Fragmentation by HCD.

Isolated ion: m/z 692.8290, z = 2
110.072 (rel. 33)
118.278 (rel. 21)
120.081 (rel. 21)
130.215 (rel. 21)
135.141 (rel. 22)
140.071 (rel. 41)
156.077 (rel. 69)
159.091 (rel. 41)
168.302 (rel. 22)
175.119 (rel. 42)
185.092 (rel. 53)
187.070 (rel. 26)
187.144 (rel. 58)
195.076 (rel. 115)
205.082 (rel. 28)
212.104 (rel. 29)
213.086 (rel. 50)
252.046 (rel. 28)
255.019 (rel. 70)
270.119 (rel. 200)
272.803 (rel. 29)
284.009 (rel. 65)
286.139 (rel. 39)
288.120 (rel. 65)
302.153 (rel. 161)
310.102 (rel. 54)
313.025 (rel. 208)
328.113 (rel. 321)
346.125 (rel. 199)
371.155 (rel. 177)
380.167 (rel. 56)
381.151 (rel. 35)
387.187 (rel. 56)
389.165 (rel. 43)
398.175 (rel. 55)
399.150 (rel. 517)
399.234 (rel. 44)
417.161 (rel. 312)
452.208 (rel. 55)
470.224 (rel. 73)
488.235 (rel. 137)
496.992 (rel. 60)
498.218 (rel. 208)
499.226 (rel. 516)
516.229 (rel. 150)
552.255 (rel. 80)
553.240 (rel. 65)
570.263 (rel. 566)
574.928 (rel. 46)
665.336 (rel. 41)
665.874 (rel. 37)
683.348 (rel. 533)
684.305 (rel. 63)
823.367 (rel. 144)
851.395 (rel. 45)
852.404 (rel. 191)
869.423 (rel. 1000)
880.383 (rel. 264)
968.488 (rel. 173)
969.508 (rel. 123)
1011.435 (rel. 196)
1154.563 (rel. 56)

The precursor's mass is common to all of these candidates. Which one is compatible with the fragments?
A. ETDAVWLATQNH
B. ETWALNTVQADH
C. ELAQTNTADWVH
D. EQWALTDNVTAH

Candidate A. b and y ions matched to peaks: 12 for A, 3 for B, 1 for C and 1 for D.

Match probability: 0.99
Fragment ions:
immonium H: 110.072
y1: 156.077
immonium W: 159.091
int DA: 187.070
b2-H2O: 213.086
y2: 270.119
int DAV: 286.139
int TDA: 288.120
b3-H2O: 328.113
b3: 346.125
y3-H2O: 380.167
y3-NH3: 381.151
int TDAV: 387.187
a4: 389.165
y3: 398.175
b4-H2O: 399.150
b4: 417.161
a5: 488.235
b5-H2O: 498.218
y4: 499.226
b5: 516.229
y5-H2O: 552.255
y5-NH3: 553.240
y5: 570.263
y6-H2O: 665.336
y6: 683.348
y7-NH3: 852.404
y7: 869.423
y8: 968.488
y10: 1154.563